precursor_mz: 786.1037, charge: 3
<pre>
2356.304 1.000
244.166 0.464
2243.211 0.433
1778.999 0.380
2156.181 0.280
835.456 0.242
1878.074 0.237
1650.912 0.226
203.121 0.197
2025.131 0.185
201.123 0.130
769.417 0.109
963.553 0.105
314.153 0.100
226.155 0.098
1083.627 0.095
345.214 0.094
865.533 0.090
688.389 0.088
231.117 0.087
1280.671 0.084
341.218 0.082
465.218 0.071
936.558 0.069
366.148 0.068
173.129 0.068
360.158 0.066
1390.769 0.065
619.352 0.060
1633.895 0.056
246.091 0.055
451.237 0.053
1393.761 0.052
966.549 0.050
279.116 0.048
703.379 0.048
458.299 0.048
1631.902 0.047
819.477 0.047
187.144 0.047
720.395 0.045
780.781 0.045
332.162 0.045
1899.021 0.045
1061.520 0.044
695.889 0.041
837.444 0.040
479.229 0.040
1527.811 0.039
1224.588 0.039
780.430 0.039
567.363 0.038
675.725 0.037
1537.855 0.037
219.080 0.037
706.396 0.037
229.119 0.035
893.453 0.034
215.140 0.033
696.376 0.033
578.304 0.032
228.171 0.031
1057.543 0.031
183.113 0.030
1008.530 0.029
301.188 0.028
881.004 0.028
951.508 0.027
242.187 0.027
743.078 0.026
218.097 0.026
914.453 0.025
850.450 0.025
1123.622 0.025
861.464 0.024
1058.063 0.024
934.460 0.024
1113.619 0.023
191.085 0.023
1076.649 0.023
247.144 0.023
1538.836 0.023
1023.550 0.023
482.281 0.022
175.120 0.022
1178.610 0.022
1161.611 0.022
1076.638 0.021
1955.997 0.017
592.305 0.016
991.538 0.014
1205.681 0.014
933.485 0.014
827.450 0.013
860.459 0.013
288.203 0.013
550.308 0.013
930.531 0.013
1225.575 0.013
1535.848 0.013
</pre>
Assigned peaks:
173.129  a2
183.113  b2-H2O
187.144  int(IT-CO)
191.085  int(SM-CO)
201.123  b2
215.140  int(IT)
219.080  int(SM)
226.155  y2-H2O
228.171  int(VK)
242.187  int(KL)
244.166  y2
247.144  int(FV)
279.116  int(MF)
314.153  b3-H2O
332.162  b3
345.214  y3
366.148  int(SMF)
451.237  a4
458.299  y4
465.218  int(SMFV)
479.229  b4
482.281  y8^2
550.308  a5
578.304  b5
688.389  y6
695.889  y12^2
706.396  b6
769.417  y13^2
780.430  precursor-NH3^3
819.477  b7
835.456  y7
881.004  y15-H2O^2
930.531  y16-H2O^2
963.553  y8
966.549  b8
1076.638  y9
1205.681  y10
1280.671  b11
1390.769  y12
1393.761  b12
1633.895  y14-NH3
1650.912  y14
1778.999  y15
1878.074  y16
1899.021  b16
2025.131  y17
2156.181  y18
2243.211  y19
2356.304  precursor
Likeliest peptide: ISMFVKLFGQELKFTEITPK - very high
Precursor error: -0.8 ppm
Intensity explained: 74%
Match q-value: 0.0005
Source protein: Vitellogenin (NEMVEDRAFT_v1g205229, A7S177)
Observed mass: 2355.289 Da
Order taken from the database: G9-Q10, T15-E16, P19-K20

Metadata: The sample derives from Nematostella vectensis. Digest: trypsin. Instrument used: Q Exactive. Peaks come from MaxQuant's processed lists, in which most multiply charged fragments are given as 1+.